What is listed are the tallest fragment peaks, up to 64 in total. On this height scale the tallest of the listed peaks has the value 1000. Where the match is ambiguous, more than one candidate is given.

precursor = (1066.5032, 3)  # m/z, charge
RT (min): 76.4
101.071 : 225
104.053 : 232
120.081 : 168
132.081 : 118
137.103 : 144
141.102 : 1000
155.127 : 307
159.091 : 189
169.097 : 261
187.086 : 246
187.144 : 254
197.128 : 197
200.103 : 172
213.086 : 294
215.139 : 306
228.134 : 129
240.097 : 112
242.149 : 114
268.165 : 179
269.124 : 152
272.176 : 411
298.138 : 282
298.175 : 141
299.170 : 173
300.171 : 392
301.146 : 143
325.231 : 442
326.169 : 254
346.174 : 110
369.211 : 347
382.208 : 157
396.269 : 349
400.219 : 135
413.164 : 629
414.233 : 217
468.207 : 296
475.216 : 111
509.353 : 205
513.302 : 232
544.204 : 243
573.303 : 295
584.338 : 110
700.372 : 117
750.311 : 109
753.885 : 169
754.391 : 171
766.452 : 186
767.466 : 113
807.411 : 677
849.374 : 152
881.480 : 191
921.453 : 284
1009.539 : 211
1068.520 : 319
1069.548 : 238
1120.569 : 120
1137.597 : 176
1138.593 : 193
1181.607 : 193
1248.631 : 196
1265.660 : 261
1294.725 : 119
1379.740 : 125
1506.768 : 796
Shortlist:
1) LWPAEDMPFTESGMVPDILFNPHGFPSR(+10.01)	90%
PTMs: a heavy SILAC label on R28
Cleavages seen: 8 of 27
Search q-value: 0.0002
Source protein: DNA-directed RNA polymerase I subunit RPA2 (POLR1B, Q9H9Y6)
Observed mass: 3196.488 Da
Fragment matches: 369.211 (y3+) | 573.303 (y5+) | 807.411 (y7+) | 921.453 (y8+) | 1068.520 (y9+) | 1181.607 (y10+) | 1506.768 (y13+) | 753.885 (y13++) | 300.171 (b2+) | 272.176 (a2+) | 298.138 (int(PAE)) | 326.169 (int(PDI)) | 346.174 (int(PFT)) | 413.164 (int(PAED)) | 475.216 (int(PFTE)) | 544.204 (int(PAEDM)) | 104.053 (Imm-M) | 120.081 (Imm-F) | 159.091 (Imm-W) | 754.391 (y13++ iso1)

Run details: The sample was prepared from Homo sapiens. The sample: strain: HEK293T; material: nuclear extract pull-down; extract: mononucleosome pull-down, in-gel digest; bait: H2AK119ub1 mononucleosome and unmodified H2A mononucleosome mixed. The digestion used trypsin. MS/MS on Q Exactive, fragmentation by HCD.